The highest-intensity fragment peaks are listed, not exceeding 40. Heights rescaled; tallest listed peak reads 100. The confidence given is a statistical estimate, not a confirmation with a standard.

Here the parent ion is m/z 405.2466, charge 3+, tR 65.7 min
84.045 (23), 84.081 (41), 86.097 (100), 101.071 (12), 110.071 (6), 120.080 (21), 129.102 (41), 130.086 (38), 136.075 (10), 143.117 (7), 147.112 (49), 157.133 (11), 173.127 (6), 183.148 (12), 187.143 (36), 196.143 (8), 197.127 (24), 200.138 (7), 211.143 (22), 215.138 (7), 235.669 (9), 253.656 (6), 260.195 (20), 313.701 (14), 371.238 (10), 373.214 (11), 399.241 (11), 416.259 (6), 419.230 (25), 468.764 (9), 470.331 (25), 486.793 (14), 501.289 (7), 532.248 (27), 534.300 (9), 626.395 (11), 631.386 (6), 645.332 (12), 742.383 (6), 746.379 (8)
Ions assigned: y1 +K at 147.112 | y2 +L at 260.195 | y8^2 at 486.793 | y1-H2O at 129.102 | y1-NH3 at 130.086 | b7-H2O^2 at 419.230 | b8-H2O^2 at 468.764 | a1 at 101.071 | prec-H2O^3 at 399.241 | immonium Q-NH3 at 84.045 | immonium K-NH3 at 84.081 | immonium L/I at 86.097
Proposed sequence: QLTQLRDVLK
Probability: 0.90
Mods: none
Mass error: -0.9 ppm
Explained intensity: 53%
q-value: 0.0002
From protein: ArfGAP with SH3 domain, ankyrin repeat and PH domain 2b (asap2b, A0A671VZ50)
Species: Sparus aurata
Measured neutral mass: 1212.718 Da

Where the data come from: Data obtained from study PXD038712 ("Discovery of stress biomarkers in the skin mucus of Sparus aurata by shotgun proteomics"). The biological source of the sample is Sparus aurata. Sample details: material: skin mucus; treatment: hypoxia. Digestion protease: trypsin. Data were collected on Q Exactive.